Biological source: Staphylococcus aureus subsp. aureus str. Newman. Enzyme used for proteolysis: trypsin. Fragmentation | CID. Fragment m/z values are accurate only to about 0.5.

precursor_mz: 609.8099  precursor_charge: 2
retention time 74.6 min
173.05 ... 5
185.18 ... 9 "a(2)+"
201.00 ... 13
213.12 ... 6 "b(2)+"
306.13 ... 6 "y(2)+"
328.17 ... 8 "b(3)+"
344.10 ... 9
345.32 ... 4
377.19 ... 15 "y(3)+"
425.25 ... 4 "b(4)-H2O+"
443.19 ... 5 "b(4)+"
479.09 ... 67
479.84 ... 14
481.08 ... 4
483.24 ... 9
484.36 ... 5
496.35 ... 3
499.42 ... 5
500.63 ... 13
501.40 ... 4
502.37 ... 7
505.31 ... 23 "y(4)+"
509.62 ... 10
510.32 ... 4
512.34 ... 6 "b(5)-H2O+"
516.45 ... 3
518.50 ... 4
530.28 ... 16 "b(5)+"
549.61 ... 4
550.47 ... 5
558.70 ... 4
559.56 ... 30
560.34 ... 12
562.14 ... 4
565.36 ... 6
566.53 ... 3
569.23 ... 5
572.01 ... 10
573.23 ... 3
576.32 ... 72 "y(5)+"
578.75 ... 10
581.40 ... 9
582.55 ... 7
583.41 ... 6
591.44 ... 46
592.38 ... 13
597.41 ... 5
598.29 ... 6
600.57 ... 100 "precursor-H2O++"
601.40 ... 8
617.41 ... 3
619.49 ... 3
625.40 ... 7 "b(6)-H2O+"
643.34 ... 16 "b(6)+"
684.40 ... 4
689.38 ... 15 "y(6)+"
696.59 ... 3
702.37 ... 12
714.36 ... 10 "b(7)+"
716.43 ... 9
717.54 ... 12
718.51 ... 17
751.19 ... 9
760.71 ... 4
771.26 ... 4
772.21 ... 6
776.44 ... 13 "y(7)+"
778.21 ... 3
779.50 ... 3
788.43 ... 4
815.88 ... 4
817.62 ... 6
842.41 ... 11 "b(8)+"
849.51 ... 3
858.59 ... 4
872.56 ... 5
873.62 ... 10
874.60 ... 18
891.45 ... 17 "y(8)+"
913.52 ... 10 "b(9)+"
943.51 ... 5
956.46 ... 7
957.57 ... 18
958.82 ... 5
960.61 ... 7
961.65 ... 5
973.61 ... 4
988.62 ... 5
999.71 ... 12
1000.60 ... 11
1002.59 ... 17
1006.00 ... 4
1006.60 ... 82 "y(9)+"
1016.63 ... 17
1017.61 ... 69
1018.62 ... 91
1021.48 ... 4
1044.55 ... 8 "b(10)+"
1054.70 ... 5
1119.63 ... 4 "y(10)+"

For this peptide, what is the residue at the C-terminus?
Arginine, R.

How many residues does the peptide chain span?
Residues: 11.

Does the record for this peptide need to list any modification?
No, nothing to report.

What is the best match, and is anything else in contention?
#1 VIDDSIAQAMR, probability 99%

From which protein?
Chorismate synthase (aroC, A6QH17), residues 191 to 201.

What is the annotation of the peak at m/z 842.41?
mz=842.41; ion=b(8)+; description=the first 8 residues (VIDDSIAQ), charge 1+